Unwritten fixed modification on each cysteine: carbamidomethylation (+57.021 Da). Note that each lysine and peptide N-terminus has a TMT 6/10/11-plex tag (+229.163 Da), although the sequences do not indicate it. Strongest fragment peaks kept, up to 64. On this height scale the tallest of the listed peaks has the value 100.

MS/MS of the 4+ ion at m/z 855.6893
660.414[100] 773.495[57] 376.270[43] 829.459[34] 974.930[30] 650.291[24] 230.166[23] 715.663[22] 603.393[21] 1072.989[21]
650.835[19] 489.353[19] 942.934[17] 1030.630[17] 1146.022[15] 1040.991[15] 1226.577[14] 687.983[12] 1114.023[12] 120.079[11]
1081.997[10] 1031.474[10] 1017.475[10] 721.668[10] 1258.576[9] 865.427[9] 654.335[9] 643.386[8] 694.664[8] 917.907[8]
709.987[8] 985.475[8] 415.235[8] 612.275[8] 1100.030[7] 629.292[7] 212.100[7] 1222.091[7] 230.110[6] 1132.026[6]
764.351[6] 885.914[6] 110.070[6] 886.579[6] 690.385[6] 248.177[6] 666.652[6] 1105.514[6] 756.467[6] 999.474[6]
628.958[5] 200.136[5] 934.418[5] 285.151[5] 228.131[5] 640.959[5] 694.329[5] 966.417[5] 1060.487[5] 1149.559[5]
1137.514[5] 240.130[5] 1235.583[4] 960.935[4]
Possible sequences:
#1 RITNDAREDEM[+15.9949]EENLTQVGSILGNLK | 99%
PTMs: oxidation on M11
Formula: C137[13C]8H245N39[15N]2O51S
Precursor error: -14.2 ppm
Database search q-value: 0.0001
Protein: Synaptosomal-associated protein 23 (Snap23, O09044)
Residues: 141-166
Taxon: Mus musculus
Neutral mass: 3418.728 Da
Ions assigned:
376.270,y1 +K
489.353,y2 +L
603.393,y3 +N
660.414,y4 +G
773.495,y5 +L
886.579,y6 +I
1030.630,y8 +GS
829.459,b5
415.235,b5(2+)
650.835,b9(2+)
917.907,b13(2+)
612.275,b13(3+)
974.930,b14(2+) +N
650.291,b14(3+)
1031.474,b15(2+) +L
687.983,b15(3+)
1081.997,b16(2+) +T
721.668,b16(3+)
1146.022,b17(2+) +Q
764.351,b17(3+)
643.386,y4-17
756.467,y5-17
966.417,b14-17(2+)
1072.989,b16-18(2+)
1137.514,b17-17(2+)
1258.576,b20-18(2+)
200.136,internal NL-28
212.100,internal TQ-18
228.131,internal NL
230.110,internal TQ
285.151,internal QVG
230.166,cleaved tag

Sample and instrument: Species of origin: Mus musculus. Sample details: run type: fraction series; material: striatum; mixed conditions: vehicle + L-dopa and sitagliptin + L-dopa; fraction: fraction 01. Proteolysis: trypsin. The fragmentation method was HCD, and the measurements were made on Orbitrap Exploris 240.